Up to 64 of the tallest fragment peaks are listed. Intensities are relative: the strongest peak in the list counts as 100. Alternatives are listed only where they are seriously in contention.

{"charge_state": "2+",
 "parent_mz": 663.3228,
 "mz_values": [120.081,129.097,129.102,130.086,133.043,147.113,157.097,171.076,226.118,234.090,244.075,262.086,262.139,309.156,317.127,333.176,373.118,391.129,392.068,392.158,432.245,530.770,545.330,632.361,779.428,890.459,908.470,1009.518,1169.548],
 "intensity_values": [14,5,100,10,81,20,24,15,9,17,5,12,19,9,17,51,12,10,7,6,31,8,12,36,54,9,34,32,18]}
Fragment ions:
  147.113 y1 +K
  262.139 y2 +D
  333.176 y3 +A
  432.245 y4 +V
  545.330 y5 +L
  632.361 y6 +S
  779.428 y7 +F
  908.470 y8 +E
  1009.518 y9 +T
  1169.548 y10 +C[+57.0215]
  157.097 b2 +GV
  317.127 b3 +C[+57.0215]
  130.086 y1-NH3
  890.459 y8-H2O
  129.102 a2
  234.090 C[+57.0215]T-CO internal
  244.075 C[+57.0215]T-H2O internal
  262.086 C[+57.0215]T internal
  373.118 C[+57.0215]TE-H2O internal
  391.129 C[+57.0215]TE internal
  120.081 imm F
  133.043 imm C(cam)
First choice: GVC[+57.0215]TEFSLVADK
Match confidence: very strong, 99%
Modified residues: carbamidomethylation on C3; Theoretical neutral mass: 1324.6333 Da; Matched intensity: 91%; Bonds covered: 10 of 11; Termini: one end was not made by the enzyme; Residues the ladder does not order: G1-V2

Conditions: The sample material stems from Rattus norvegicus. Experimental condition: method: nanoLC-MS/MS, data-dependent acquisition, label-free. Digestion was done with trypsin.